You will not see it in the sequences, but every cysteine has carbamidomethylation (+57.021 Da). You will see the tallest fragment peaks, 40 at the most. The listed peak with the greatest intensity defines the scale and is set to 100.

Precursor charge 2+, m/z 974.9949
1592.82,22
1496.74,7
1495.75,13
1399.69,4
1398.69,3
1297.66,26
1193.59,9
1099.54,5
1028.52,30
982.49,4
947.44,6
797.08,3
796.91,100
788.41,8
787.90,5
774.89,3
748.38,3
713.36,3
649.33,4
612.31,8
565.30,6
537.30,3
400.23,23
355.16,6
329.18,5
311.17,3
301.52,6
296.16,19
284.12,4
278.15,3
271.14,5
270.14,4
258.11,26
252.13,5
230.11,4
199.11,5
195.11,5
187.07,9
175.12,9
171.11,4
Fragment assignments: 175.12: y1 +R | 400.23: y3 +QP | 612.31: y5 +PD | 713.36: y6 +T | 1028.52: y9 +PFA | 1297.66: y12 +PTA | 649.33: y12^2 | 1398.69: y13 +T | 1495.75: y14 +P | 748.38: y14^2 | 1592.82: y15 +P | 796.91: y15^2 | 187.07: b2 +AD | 258.11: b3 +A | 787.90: y15-H2O^2 | 230.11: a3 | 171.11: int AV | 195.11: int PP | 199.11: int PT | 252.13: int PTA-H2O | 270.14: int PTA | 278.15: int PPT-H2O | 296.16: int PPT | 565.30: int PPTPTA | 788.41: y15-H2O^2 13C | 1399.69: y13 13C
Candidate peptides:
- ADAVPPTPTAPFATPDQPR (confident)
Formula: C87H133N23O28
Monoisotopic mass: 1947.9690 Da
Matched intensity: 84%
Backbone bonds with an ion: 11 of 18
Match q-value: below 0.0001
Order not shown by the fragments: A1-D2, P8-A10, P11-A13, P15-D16, Q17-P18

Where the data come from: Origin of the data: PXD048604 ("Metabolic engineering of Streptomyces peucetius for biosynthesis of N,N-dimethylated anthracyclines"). Source organism: Streptomyces peucetius subsp. caesius. enzyme=trypsin. Data were collected with HCD fragmentation on Q Exactive HF.